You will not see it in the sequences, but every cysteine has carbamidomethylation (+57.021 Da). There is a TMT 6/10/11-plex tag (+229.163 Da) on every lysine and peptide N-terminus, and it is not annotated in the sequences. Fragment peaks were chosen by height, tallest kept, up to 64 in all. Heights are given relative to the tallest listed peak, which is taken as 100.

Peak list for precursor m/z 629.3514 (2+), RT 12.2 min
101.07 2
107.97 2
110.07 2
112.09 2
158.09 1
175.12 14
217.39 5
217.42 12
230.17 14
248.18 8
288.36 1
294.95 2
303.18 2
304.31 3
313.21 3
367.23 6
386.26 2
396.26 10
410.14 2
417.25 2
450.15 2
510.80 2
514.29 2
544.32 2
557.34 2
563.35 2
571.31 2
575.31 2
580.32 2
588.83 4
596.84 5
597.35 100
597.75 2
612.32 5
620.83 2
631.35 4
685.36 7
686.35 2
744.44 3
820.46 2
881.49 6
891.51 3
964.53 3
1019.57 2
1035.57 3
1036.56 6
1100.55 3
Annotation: 175.12: y1; 303.18: y2; 544.32: y4; 631.35: y5; 744.44: y6; 881.49: y7; 158.09: y1-NH3; 563.35: b3-CH4SO; 597.35: precursor-CH4SO²⁺; 620.83: precursor-NH3²⁺; 101.07: imm(Q); 110.07: imm(H); 112.09: imm(R-NH3); 230.17: intact tag
Potential peptides:
* M(ox)HLSQIQR (probable)
Modified residues: oxidation on M1
Precursor error: +1.6 ppm
Order taken from the database: Q5-I6

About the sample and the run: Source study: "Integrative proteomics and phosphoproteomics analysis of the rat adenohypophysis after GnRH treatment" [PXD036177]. The sample material stems from Rattus norvegicus. Conditions of this sample: material: adenohypophysis; multiplexed conditions: negative control and GnRH (gonadorelin) treated. The protease used was trypsin. Run on Q Exactive HF, fragmented with HCD.